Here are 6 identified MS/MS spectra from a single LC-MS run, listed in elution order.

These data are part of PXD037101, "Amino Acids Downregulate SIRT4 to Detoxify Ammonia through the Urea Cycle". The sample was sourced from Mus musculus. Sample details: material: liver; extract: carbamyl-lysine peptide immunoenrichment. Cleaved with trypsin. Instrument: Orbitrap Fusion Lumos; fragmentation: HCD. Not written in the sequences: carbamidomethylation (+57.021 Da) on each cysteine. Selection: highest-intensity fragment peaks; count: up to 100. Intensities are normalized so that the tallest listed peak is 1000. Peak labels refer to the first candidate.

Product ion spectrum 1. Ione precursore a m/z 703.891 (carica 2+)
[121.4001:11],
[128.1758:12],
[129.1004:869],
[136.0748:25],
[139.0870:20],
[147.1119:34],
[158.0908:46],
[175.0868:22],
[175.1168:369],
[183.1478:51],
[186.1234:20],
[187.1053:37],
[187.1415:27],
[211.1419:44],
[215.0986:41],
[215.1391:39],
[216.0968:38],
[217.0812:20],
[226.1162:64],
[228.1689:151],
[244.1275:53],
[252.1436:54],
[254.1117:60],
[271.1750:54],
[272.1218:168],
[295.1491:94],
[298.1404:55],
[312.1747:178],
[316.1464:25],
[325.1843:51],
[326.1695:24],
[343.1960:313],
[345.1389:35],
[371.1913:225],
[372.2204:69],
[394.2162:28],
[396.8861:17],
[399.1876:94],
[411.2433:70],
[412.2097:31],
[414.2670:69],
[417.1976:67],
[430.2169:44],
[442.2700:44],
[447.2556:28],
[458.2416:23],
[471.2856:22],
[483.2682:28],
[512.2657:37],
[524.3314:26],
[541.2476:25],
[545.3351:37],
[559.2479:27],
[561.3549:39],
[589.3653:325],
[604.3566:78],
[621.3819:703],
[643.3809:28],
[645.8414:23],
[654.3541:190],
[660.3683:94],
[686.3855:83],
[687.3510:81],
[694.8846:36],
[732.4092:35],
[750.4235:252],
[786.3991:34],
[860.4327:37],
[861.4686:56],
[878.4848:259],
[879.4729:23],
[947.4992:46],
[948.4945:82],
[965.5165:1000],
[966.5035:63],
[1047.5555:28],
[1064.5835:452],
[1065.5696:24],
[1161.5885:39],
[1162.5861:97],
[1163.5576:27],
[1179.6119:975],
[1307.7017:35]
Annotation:
y1 +R 175.1168
y2 +H 312.1747
y3 +V 411.2433
y4 +L 524.3314
y5 +P 621.3819
y6 +E 750.4235
y7 +Q 878.4848
y8 +S 965.5165
y8++ 483.2682
y9 +V 1064.5835
y10 +D 1179.6119
y11 +K 1307.7017
y11++ 654.3541
b2 +VK 228.1689
b3 +D 343.1960
b4 +V 442.2700
b7 +SQE 786.3991
y1-NH3 158.0908
y2-NH3 295.1491
y3-NH3 394.2162
y5-NH3 604.3566
y6-H2O 732.4092
y7-NH3 861.4686
y8-H2O 947.4992
y8-NH3 948.4945
y9-NH3 1047.5555
y10-H2O 1161.5885
y10-NH3 1162.5861
y11-NH3++ 645.8414
b2-NH3 211.1419
b3-H2O 325.1843
b3-NH3 326.1695
b5-NH3 512.2657
a4 414.2670
precursor-H2O++ 694.8846
int(VS) 187.1053
int(SQ) 216.0968
int(KD) 244.1275
int(SQE) 345.1389
Candidate peptides: {"VKDVSQEPLVHR": "confident, 99%"}

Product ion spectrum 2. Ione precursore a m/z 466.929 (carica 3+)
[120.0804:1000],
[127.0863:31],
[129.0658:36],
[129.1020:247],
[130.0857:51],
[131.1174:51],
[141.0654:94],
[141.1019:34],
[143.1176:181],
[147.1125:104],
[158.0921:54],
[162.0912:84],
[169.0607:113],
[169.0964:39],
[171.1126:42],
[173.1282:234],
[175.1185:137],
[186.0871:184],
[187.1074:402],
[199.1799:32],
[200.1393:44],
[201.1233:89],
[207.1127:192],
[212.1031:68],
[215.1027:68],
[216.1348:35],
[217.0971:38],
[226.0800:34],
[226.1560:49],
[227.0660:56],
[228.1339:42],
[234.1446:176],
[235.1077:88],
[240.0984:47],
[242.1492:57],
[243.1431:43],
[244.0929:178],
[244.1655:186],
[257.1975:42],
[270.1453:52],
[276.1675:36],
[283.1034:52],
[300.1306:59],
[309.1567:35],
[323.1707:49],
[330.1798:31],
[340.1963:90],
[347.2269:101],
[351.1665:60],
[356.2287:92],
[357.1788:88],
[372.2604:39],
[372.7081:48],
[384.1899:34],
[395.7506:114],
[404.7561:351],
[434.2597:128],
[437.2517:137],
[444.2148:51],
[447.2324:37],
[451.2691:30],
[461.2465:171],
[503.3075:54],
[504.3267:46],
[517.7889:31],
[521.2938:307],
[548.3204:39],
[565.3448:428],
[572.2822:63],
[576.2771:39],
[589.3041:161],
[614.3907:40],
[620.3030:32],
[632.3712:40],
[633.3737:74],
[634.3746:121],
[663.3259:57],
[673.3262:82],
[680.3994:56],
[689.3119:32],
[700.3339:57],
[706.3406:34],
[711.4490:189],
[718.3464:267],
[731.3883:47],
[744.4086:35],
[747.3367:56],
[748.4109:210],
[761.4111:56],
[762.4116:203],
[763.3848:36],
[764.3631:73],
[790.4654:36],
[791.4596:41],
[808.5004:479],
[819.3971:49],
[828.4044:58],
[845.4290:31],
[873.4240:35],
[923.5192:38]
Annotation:
y1 +K 147.1125
y2 +P 244.1655
y3 +K 372.2604
y5 +NK 614.3907
y6 +P 711.4490
y6++ 356.2287
y7 +P 808.5004
y7++ 404.7561
y8 +D 923.5192
b2 +FS 235.1077
y1-H2O 129.1020
y1-NH3 130.0857
y2-H2O 226.1560
y9-NH3++ 517.7889
b2-H2O 217.0971
b3-H2O 330.1798
a2 207.1127
int(PPN) 309.1567
int(PNK) 340.1963
int(LQD) 357.1788
int(PPNK) 437.2517
int(PPNKK) 565.3448
immonium F 120.0804
Candidate peptides: {"FSLQDPPNKKPK": "confident, 99%"}
Likely also present: ANNLSSLSK, 2+, precursor 467.25. Ions: b2 186.0871, y2 234.1446, b3 300.1306, y3 347.2269, y4 434.2597, y5 521.2938, y6 634.3746

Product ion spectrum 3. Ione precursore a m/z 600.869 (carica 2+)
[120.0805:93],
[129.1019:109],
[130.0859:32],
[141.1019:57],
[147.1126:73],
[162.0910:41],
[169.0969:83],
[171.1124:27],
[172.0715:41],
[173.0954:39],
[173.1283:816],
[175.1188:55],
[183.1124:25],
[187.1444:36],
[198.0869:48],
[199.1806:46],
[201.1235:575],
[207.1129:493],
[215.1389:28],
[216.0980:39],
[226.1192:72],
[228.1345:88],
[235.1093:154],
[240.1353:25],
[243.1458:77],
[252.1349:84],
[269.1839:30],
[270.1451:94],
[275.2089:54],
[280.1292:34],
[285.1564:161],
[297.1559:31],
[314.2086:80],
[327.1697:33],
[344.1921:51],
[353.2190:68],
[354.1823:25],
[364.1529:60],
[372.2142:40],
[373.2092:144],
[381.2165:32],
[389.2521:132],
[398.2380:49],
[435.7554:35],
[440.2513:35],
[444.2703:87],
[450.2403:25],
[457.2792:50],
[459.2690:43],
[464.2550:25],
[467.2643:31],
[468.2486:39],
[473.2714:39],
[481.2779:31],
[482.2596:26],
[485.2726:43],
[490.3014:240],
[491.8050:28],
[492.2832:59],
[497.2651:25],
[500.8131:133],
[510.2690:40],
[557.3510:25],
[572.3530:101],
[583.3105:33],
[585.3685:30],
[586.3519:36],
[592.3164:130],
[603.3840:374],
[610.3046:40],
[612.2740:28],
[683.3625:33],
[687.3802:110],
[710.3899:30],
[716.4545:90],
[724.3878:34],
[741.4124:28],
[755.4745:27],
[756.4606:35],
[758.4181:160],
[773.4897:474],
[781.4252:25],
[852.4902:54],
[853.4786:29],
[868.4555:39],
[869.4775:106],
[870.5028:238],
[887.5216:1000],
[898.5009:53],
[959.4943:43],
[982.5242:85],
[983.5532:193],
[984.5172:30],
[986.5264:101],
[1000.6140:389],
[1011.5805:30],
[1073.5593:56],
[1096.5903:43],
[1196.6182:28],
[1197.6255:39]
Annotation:
y1 +K 147.1126
y2 +K 275.2089
y3 +N 389.2521
y4 +T 490.3014
y5 +L 603.3840
y7 +GI 773.4897
y8++ +N 444.2703
y9 +I 1000.6140
y9++ 500.8131
y10++ +L 557.3510
b2 +SL 201.1235
b3 +I 314.2086
b5 +NG 485.2726
y1-H2O 129.1019
y1-NH3 130.0859
y4-NH3 473.2714
y5-H2O 585.3685
y5-NH3 586.3519
y7-H2O 755.4745
y7-NH3 756.4606
y8-NH3 870.5028
y8-NH3++ 435.7554
y9-H2O++ 491.8050
b2-H2O 183.1124
b5-H2O 467.2643
b5-NH3 468.2486
a2 173.1283
a5 457.2792
int(GI) 171.1124
int(NG) 172.0715
int(LT-CO) 187.1444
int(TN-H2O) 198.0869
int(LT) 215.1389
int(TN) 216.0980
int(IN) 228.1345
int(NK) 243.1458
int(ING) 285.1564
int(TNK) 344.1921
int(LING) 398.2380
Candidate peptides: {"SLINGILTNKK": "confident, 99%"}
Likely also present: SFEAPATINSASLHPEK, 3+, precursor 600.30. Ions: b2 235.1093, b3 364.1529, y3 373.2092, y4 510.2690, y6 710.3899, y7 781.4252, y8 868.4555

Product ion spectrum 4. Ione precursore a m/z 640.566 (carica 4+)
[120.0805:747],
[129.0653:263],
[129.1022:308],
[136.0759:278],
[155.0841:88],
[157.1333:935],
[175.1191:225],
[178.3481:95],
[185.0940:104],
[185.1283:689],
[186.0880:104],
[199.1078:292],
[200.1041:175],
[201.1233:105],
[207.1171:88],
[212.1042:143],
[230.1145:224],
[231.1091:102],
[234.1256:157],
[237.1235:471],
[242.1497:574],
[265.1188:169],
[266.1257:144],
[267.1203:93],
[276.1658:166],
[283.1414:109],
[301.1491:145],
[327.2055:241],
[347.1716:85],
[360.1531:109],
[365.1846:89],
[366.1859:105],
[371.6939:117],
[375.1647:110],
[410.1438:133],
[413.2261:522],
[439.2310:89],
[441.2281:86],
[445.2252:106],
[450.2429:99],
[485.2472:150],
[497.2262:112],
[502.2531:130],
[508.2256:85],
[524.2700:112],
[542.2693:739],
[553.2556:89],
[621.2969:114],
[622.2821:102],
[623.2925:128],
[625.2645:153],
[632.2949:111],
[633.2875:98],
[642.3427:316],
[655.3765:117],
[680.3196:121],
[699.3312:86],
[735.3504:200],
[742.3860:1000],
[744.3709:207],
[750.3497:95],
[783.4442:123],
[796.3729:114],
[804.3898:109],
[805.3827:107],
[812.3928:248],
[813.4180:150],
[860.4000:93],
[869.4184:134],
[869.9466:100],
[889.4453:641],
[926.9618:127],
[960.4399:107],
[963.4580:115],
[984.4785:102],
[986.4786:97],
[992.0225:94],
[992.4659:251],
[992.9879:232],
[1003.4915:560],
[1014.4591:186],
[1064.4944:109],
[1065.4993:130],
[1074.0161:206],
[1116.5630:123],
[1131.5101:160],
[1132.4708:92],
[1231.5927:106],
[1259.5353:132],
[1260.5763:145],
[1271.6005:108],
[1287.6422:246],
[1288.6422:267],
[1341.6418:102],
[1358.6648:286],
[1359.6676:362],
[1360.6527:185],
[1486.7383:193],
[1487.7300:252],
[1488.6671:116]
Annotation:
y1 +R 175.1191
y2 +T 276.1658
y3 +H 413.2261
y3++ 207.1171
y4 +E 542.2693
y6 +TV 742.3860
y6++ 371.6939
y7 +F 889.4453
y7++ 445.2252
y8 +N 1003.4915
y8++ 502.2531
y9 +I 1116.5630
y12 +GGG 1287.6422
y13 +A 1358.6648
y14 +Q 1486.7383
y15++ +H 812.3928
b2 +LA 185.1283
b3 +G 242.1497
b21++ 1074.0161
y8-NH3 986.4786
y13-NH3 1341.6418
y14-NH3++ 735.3504
y19-H2O++ 1064.4944
b21-NH3++ 1065.4993
a2 157.1333
int(AG) 129.0653
int(AGG) 186.0880
int(QA) 200.1041
int(TV) 201.1233
int(GAT-H2O) 212.1042
int(GAT) 230.1145
int(TY-CO) 237.1235
int(TY) 265.1188
int(HQ) 266.1257
int(AGAT) 301.1491
int(IHQA) 450.2429
immonium F 120.0805
immonium Y 136.0759
y12 iso1 1288.6422
y13 iso1 1359.6676
y14 iso1 1487.7300
Candidate peptides: {"LAGATYMDIHQAGGGINFTVEHTR": "confident, 99%"}

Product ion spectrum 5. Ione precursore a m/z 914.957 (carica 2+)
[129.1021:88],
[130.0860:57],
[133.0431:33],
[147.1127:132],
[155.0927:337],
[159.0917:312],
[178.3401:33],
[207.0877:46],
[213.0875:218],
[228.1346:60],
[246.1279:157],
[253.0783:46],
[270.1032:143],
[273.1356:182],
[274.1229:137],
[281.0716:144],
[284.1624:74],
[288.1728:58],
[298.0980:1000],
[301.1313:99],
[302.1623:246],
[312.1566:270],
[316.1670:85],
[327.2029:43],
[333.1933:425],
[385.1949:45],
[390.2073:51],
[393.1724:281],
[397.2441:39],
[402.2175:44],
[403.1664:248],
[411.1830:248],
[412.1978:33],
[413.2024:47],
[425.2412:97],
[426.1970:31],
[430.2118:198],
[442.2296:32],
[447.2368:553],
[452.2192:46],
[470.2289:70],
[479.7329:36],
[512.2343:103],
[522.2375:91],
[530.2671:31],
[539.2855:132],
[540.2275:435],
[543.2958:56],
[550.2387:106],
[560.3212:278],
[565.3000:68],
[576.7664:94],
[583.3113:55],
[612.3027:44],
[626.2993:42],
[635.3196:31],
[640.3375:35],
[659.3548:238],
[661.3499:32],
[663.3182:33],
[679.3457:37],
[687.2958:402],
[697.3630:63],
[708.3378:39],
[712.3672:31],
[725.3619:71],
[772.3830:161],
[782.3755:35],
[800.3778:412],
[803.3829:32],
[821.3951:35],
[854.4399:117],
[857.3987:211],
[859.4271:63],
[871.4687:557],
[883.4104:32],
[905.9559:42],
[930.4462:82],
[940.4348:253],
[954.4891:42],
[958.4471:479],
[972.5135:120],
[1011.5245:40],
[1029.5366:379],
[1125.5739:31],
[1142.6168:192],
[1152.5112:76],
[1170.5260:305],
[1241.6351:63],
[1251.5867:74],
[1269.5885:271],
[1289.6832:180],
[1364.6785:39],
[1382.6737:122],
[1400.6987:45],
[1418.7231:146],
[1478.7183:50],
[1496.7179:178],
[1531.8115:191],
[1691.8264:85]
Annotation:
y1 +K 147.1127
y2 +W 333.1933
y3 +N 447.2368
y4 +I 560.3212
y7 +PDV 871.4687
y8 +T 972.5135
y9 +G 1029.5366
y10 +L 1142.6168
y11 +F 1289.6832
y12 +E 1418.7231
y13 +L 1531.8115
y14 +C 1691.8264
b2 +HC 298.0980
b3 +L 411.1830
b4 +E 540.2275
b5 +F 687.2958
b6 +L 800.3778
b7 +G 857.3987
b8 +T 958.4471
b8++ 479.7329
b10 +PD 1170.5260
b11 +V 1269.5885
b12 +I 1382.6737
b13 +N 1496.7179
y1-H2O 129.1021
y1-NH3 130.0860
y2-NH3 316.1670
y3-NH3 430.2118
y4-NH3 543.2958
y7-NH3 854.4399
y8-H2O 954.4891
y9-H2O 1011.5245
y12-H2O 1400.6987
b3-H2O 393.1724
b6-H2O 782.3755
b8-H2O 940.4348
b10-H2O 1152.5112
b10-H2O++ 576.7664
b11-H2O 1251.5867
b11-H2O++ 626.2993
b12-H2O 1364.6785
b13-H2O 1478.7183
a2 270.1032
a6 772.3830
a8 930.4462
precursor-H2O++ 905.9559
int(PD) 213.0875
int(IN) 228.1346
int(CL-CO) 246.1279
int(NW-CO) 273.1356
int(CL) 274.1229
int(NW) 301.1313
int(PDV) 312.1566
int(VIN) 327.2029
int(CLE) 403.1664
int(TPDV) 413.2024
int(PDVI) 425.2412
int(DVIN) 442.2296
int(PDVIN) 539.2855
int(PDVINW) 725.3619
immonium C(cam) 133.0431
immonium W 159.0917
Candidate peptides: {"HCLEFLGTPDVINWK": "confident, 99%"}

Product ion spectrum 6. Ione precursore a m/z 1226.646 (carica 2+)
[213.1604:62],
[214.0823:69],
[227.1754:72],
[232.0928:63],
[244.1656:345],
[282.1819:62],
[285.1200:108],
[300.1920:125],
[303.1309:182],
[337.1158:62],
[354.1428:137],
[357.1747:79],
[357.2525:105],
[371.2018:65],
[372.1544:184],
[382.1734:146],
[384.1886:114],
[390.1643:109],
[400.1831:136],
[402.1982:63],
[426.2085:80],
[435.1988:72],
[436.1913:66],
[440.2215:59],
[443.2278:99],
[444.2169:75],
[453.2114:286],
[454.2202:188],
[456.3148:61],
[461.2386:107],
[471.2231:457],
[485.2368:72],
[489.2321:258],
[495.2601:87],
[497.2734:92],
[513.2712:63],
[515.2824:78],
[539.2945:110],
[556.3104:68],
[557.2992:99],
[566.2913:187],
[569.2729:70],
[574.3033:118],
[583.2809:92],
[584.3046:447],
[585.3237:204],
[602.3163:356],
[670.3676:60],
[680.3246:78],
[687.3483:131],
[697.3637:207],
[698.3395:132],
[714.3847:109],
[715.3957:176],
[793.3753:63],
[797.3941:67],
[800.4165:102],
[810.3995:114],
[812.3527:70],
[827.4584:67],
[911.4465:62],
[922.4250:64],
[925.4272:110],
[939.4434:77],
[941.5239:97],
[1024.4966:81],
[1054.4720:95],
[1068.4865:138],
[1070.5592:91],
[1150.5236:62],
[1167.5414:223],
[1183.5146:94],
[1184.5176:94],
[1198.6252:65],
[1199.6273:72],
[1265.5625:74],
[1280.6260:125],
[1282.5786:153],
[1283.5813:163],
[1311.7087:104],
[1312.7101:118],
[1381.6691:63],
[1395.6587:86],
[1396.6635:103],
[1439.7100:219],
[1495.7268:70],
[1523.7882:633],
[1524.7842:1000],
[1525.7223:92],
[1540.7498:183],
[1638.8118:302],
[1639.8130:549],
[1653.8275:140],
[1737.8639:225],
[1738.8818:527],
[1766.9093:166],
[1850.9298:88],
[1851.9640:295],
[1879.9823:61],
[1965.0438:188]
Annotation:
y2 +PK 244.1656
y3 +L 357.2525
y4 +V 456.3148
y8 941.5239
y9 +E 1070.5592
y10 +Q 1198.6252
y11 +L 1311.7087
y13 +PD 1523.7882
y14 +D 1638.8118
y15 +V 1737.8639
b3 +SSG 232.0928
b4 +A 303.1309
b5 +S 390.1643
b6 +V 489.2321
b7 +L 602.3163
b8 +I 715.3957
b17 1738.8818
y6-NH3 697.3637
b3-H2O 214.0823
b4-H2O 285.1200
b5-H2O 372.1544
b6-H2O 471.2231
b7-H2O 584.3046
b18-NH3 1850.9298
int(SVL-H2O) 282.1819
int(SVL) 300.1920
int(DLQ) 357.1747
int(LQEN) 485.2368
y10 iso1 1199.6273
y11 iso1 1312.7101
y13 iso1 1524.7842
y14 iso1 1639.8130
Candidate peptides: {"SSGASVLIVDPDLQENLEEVLPK": "confident, 99%"}